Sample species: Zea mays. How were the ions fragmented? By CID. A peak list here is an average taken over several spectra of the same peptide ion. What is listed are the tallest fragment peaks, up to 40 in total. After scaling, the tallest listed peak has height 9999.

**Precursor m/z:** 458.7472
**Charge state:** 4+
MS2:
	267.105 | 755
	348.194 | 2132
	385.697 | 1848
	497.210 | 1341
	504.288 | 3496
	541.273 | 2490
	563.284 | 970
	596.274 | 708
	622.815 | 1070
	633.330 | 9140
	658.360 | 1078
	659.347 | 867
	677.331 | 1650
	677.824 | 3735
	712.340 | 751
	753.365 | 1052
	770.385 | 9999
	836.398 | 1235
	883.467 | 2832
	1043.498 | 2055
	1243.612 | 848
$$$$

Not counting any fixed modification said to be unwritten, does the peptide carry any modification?
Yes. Modification entry: carbamidomethylation on C8.

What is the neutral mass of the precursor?
Applying (m/z − 1.00728) × 4 yields 1830.960 Da.

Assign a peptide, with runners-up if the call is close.
1) LPHIQSLC[Carbamidomethyl]IHEMVVR (very high)

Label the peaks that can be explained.
y6 770.385
y5 633.330
y11-NH3²⁺ 677.824
y4 504.288
y7 883.467
y13³⁺ 541.273
b3 348.194
y8 1043.498
y6²⁺ 385.697
y11-H2O²⁺ 677.331
internal HEMV 497.210
b6-H2O 658.360
y6-NH3 753.365
internal PHIQS 563.284
b6-NH3 659.347
y10 1243.612
internal HE 267.105